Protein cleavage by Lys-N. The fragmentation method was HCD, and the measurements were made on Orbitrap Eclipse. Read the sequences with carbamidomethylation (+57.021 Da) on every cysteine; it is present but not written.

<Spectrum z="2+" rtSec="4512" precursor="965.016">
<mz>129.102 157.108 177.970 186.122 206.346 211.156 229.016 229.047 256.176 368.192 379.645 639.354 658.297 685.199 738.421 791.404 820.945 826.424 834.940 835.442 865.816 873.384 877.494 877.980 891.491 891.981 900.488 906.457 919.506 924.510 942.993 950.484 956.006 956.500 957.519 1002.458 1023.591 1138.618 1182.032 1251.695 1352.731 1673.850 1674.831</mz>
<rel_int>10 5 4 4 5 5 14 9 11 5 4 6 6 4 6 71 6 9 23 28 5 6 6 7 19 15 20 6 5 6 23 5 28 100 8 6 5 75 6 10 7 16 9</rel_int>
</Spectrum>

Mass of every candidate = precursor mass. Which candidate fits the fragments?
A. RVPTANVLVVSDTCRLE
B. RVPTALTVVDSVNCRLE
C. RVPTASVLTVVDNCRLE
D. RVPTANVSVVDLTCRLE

(D)
Matched b and y ion counts: 8 for A, 5 for B, 5 for C and 12 for D.

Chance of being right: 99%
Marked peaks:
y6 791.404
y15 1673.850
b2 256.176
b6 639.354
b7 738.421
b9 924.510
b10 1023.591
b11 1138.618
b12 1251.695
b13 1352.731
b15²⁺ 834.940
b16²⁺ 891.491
b15-NH3²⁺ 826.424
p-H2O²⁺ 956.006
p-NH3²⁺ 956.500
b15²⁺ M+1 835.442